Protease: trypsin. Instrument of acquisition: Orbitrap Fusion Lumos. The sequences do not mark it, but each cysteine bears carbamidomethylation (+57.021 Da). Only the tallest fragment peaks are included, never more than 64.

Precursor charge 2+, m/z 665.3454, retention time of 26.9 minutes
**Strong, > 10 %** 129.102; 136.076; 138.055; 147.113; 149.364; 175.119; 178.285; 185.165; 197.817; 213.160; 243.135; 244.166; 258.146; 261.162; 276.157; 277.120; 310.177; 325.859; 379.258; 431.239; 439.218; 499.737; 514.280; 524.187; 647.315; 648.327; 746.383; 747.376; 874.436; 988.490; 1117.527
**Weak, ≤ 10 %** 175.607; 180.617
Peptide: VLENQVSEANAR
How sure: 0.99
Mods: none; Molecular formula: C54H92N18O21; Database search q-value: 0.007
Annotation:
y1: 175.12
y4: 431.24
y6: 647.32
y7: 746.38
y8: 874.44
y9: 988.49
y10: 1117.53
b2: 213.16
b4-NH3: 439.22
a2: 185.17
LE internal: 243.14